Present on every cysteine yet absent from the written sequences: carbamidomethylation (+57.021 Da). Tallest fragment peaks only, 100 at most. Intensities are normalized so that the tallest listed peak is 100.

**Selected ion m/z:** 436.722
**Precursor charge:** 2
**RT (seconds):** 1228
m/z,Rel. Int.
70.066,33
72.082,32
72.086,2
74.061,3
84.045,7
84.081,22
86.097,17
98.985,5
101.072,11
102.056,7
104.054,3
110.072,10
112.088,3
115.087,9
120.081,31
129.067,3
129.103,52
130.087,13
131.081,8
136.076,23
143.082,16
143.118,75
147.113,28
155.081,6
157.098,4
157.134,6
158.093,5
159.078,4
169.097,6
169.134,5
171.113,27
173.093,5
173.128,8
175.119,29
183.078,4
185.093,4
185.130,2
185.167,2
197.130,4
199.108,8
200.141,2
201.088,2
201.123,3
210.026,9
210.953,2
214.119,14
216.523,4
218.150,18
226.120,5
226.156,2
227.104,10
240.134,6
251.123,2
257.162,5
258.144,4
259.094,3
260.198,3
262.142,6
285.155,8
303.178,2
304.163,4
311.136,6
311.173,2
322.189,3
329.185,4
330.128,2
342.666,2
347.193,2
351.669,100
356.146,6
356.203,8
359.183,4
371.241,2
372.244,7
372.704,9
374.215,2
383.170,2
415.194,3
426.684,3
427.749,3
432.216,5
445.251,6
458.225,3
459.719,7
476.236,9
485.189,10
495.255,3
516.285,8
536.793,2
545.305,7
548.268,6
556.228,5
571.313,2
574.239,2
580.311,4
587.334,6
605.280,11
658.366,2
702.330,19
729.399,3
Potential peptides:
* AVPEEEAK	secure, 99%
PTMs: none | Elemental formula: C37H61N9O15 | Calculated mass: 871.4287 Da | Explained intensity: 56% | Cleavages seen: 6 of 7 | Protein match: Arp2/3 complex 34 kDa subunit (ARP7, D7FR30) | Position in protein: 161-168 | Taxon: Ectocarpus siliculosus | Precursor neutral mass: 871.429 Da | Residues the ladder does not order: A1-V2
Assignments: imm. P (70.066) | imm. V (72.082) | imm. E-H2O (84.045) | imm. K-NH3 (84.081) | imm. E (102.056) | y1-H2O (129.103) | y1-NH3 (130.087) | a2 (143.118) | y1 (147.113) | internal VP-CO (169.134) | b2 (171.113) | internal EA-CO (173.093) | internal EA-H2O (183.078) | internal VP (197.130) | internal PE-CO (199.108) | y2-H2O (200.141) | internal EA (201.088) | y2-NH3 (201.123) | y2 (218.150) | internal PE (227.104) | internal EE (259.094) | y3-H2O (329.185) | internal EEA (330.128) | y6-H2O(2+) (342.666) | y3 (347.193) | y6(2+) (351.669) | internal PEE (356.146) | y4-H2O (458.225) | y4 (476.236) | internal PEEE (485.189) | internal PEEEA (556.228) | y5 (605.280) | y6 (702.330)

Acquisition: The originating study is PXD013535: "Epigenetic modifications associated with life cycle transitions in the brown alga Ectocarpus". Origin (species): Ectocarpus siliculosus. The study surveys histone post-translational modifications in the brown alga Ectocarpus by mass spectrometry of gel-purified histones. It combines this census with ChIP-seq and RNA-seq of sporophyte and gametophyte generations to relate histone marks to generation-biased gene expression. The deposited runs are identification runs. Sample details: strain: Ec32; material: histones from isolated nuclei; extract: acid-extracted histones, SDS-PAGE gel band, protease digest. Digestion protease: trypsin. For these measurements the instrument was Q Exactive HF-X and fragmentation was done by HCD.